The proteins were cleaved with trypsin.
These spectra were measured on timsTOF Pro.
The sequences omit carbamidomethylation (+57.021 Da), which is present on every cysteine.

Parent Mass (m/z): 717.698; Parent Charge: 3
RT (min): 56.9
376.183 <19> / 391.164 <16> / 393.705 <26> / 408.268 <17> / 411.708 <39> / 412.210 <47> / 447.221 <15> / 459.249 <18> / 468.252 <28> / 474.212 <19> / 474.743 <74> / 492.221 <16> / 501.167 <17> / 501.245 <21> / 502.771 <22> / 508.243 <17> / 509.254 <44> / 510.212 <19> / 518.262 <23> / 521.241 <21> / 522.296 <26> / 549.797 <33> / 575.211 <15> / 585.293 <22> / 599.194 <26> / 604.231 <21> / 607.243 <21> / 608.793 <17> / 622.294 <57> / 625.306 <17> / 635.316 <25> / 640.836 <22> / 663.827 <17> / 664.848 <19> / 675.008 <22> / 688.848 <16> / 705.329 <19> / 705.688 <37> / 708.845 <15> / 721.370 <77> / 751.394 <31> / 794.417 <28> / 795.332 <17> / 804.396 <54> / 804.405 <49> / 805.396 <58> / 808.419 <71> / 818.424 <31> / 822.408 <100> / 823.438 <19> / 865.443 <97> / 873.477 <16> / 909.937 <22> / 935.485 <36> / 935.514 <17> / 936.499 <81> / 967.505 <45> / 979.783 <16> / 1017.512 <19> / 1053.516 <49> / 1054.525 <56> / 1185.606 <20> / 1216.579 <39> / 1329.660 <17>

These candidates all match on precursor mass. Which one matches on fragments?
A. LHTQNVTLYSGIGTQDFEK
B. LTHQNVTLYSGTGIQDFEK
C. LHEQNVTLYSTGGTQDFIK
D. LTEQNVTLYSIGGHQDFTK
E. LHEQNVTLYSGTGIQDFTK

Option C. Match counts for b and y ions: 1 for A, 1 for B, 16 for C, 0 for D and 14 for E.

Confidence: secure, 99%
Matched peaks: int DFI = 376.18; b(7)(2+) = 411.71; b(8)-H2O(2+) = 459.25; b(8)(2+) = 468.25; y(9)-H2O(2+) = 474.74; b(4) = 508.24; y(10)-H2O(2+) = 518.26; y(4) = 522.30; y(11)(2+) = 608.79; b(5) = 622.29; b(11)-NH3(2+) = 635.32; b(12)-NH3(2+) = 663.83; b(6) = 721.37; y(6) = 751.39; a(7) = 794.42; b(7)-H2O = 804.40; b(7)-NH3 = 805.40; y(7) = 808.42; b(7) = 822.41; y(8) = 865.44; b(8) = 935.49; y(10) = 1053.52; y(10)+i = 1054.53; b(10) = 1185.61; y(11) = 1216.58; y(12) = 1329.66